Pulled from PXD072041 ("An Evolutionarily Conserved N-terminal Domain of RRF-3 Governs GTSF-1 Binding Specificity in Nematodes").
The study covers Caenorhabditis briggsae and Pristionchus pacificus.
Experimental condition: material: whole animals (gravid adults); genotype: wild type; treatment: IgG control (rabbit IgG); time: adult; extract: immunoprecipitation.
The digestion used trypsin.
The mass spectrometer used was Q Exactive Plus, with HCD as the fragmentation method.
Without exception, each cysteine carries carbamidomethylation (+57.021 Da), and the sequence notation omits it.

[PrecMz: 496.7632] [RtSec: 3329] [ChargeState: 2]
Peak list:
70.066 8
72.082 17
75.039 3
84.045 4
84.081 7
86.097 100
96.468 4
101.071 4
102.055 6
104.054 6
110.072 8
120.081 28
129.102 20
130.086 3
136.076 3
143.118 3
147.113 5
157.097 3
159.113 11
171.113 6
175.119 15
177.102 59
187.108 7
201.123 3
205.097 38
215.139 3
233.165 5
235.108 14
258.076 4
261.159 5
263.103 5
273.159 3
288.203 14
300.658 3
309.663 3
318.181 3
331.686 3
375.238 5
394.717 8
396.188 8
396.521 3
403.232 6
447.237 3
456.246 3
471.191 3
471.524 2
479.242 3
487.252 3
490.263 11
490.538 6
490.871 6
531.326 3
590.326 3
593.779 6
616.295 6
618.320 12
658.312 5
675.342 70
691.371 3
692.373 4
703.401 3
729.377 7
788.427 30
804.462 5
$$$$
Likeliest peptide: GFLGQDTVR 0.99
Elemental formula: C43H69N13O14; Error: +3.2 ppm; Explained intensity: 66%; Cleavages seen: 6 of 8; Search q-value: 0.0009; Measured neutral mass: 991.512 Da
Ions assigned: 72.082: V immonium; 84.045: Q-NH3 immonium; 86.097: L/I immonium; 101.071: Q immonium; 120.081: F immonium; 143.118: LG-CO internal; 171.113: LG internal; 175.119: y1; 177.102: a2; 201.123: TV internal; 205.097: b2; 233.165: FL-CO internal; 261.159: FL internal; 300.658: y5-H2O^2; 309.663: y5^2; 318.181: b3; 375.238: y3; 394.717: y7^2; 490.263: y4; 618.320: y5; 658.312: y6-NH3; 675.342: y6; 788.427: y7